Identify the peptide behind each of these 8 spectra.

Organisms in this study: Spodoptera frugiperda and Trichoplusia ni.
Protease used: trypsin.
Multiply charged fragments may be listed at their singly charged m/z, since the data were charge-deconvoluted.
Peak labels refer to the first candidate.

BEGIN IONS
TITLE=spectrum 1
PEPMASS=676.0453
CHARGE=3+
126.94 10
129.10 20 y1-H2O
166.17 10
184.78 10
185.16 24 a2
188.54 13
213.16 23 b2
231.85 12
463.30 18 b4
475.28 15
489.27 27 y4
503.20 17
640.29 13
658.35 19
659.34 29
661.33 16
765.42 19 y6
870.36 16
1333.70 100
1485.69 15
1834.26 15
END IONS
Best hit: IVLHIKEDLAEYLEVNK
Reliability: very likely
Modifications: none
Formula: C93H152N22O28
Residues whose order the peaks leave open: I1-V2, L3-H4, I5-E11, Y12-L13, E14-K17

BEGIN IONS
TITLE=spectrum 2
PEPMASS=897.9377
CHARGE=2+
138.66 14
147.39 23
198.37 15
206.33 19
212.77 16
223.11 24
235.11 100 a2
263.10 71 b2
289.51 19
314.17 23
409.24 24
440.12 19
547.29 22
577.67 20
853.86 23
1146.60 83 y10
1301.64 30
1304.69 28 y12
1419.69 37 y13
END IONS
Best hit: DFIDSASTDDQLQVLK
Reliability: very likely
Modifications: none
Formula: C77H123N19O30
Residues whose order the peaks leave open: D1-F2, S5-A6, S7-K16

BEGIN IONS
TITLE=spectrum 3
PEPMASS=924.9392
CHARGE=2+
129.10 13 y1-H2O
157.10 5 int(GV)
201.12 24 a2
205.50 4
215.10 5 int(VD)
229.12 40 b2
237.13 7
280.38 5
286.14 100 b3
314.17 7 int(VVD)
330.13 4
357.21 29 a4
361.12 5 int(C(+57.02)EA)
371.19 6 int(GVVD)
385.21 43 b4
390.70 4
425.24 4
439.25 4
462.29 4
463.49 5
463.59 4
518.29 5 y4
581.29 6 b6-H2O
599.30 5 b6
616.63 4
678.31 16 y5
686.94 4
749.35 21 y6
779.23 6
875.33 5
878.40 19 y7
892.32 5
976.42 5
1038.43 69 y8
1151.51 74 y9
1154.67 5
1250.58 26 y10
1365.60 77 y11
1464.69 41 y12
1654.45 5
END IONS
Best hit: DLGVVDVLC(+57.02)EAC(+57.02)EELK
Reliability: near certain
Modifications: carbamidomethylation on C9 and carbamidomethylation on C12
Formula: C77H129N19O29S2
Residues whose order the peaks leave open: D1-L2, E13-K16

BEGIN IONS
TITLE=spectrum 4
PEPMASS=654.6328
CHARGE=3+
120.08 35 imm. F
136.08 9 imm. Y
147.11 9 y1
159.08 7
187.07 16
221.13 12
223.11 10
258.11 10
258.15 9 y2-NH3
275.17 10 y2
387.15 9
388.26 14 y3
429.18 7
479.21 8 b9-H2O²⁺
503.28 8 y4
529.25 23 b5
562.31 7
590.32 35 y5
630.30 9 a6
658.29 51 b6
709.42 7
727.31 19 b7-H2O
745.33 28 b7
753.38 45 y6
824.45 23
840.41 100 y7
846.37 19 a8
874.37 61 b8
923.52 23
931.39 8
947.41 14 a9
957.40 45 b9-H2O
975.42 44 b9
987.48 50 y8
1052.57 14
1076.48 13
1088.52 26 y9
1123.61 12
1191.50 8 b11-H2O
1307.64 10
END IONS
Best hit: SRGNNESETFSYSDLQK
Reliability: near certain
Modifications: none
Formula: C81H124N24O33
Residues whose order the peaks leave open: S1-N5

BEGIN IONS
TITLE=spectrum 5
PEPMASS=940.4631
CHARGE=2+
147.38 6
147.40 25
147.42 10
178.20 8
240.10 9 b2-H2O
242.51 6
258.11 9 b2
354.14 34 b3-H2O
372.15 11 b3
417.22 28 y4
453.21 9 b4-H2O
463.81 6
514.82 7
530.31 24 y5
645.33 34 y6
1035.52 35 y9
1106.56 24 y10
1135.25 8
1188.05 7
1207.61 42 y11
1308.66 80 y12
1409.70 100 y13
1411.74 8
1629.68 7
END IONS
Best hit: EQNVTTTANYIDIGGQR
Reliability: near certain
Modifications: none
Formula: C78H126N24O30
Residues whose order the peaks leave open: E1-Q2, N9-I11, G14-R17

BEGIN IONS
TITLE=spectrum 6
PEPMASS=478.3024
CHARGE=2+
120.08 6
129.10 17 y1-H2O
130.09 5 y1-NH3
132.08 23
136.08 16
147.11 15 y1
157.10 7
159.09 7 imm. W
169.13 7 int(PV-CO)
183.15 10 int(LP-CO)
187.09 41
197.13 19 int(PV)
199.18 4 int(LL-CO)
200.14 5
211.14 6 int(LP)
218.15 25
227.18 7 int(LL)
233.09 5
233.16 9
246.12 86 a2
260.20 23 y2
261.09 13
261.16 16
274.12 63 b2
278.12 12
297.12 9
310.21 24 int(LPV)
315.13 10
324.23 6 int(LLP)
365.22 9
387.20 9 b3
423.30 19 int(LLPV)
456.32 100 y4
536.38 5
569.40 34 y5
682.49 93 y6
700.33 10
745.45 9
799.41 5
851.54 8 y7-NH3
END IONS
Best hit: SWLLPVLK
Reliability: near certain
Modifications: none
Formula: C48H78N10O10
Residues whose order the peaks leave open: S1-W2, P5-V6

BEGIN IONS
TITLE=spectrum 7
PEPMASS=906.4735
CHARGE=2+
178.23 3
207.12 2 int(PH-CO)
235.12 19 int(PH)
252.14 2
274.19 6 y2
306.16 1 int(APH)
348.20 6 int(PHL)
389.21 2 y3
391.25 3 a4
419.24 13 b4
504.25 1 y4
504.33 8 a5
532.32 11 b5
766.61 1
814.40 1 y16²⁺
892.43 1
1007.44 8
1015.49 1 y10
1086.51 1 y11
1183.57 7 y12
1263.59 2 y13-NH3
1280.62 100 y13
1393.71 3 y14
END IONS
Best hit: LAPHLPPAPSGAAQDDVR
Reliability: near certain
Modifications: none
Formula: C79H126N24O25
Residues whose order the peaks leave open: L1-A2, P3-H4, P9-Q14, V17-R18

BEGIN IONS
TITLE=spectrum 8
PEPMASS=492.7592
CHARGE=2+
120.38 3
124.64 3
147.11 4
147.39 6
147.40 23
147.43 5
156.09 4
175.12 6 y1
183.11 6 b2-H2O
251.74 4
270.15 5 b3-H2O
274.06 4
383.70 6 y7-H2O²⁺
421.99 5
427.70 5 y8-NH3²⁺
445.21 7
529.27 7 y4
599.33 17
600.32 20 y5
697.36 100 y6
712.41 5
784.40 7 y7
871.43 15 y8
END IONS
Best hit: LSSPAEQPR
Reliability: near certain
Modifications: none
Formula: C41H69N13O15
Residues whose order the peaks leave open: E6-P8